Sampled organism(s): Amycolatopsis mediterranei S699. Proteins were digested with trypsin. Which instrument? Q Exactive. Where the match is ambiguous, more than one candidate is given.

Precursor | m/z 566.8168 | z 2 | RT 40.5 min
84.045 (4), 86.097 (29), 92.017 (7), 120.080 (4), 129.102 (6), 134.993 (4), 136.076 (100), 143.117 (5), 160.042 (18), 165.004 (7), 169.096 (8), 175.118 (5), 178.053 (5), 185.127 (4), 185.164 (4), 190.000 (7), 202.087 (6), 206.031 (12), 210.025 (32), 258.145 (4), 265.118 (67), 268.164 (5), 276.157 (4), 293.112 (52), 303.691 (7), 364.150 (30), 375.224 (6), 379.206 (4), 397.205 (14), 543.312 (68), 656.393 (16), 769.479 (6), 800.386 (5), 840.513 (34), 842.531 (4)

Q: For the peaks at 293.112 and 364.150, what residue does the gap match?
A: A residue mass of 71.037, that of alanine (A), matches the observed gap of 71.038.

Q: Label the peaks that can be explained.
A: 276.157 y2 +EK, 375.224 y3 +V, 543.312 y5 +PA, 656.393 y6 +L, 769.479 y7 +L, 840.513 y8 +A, 293.112 b2 +YE, 364.150 b3 +A, 129.102 y1-H2O, 258.145 y2-H2O, 265.118 a2, 169.096 int PA, 185.127 int AL, 268.164 int PAV, 397.205 int PAVE, 84.045 Imm-E-H2O, 86.097 Imm-L/I, 136.076 Imm-Y

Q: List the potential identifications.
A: YEALLPAVEK (secure)

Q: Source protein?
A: Protein translocase subunit SecA (secA, A0A9R0NSB5), residues 27 to 36.

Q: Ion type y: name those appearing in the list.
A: y2, y3, y5, y6, y7 and y8.

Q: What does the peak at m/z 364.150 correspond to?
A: The ion b3 accounts for m/z 364.150: the first 3 residues (YEA), charge 1+.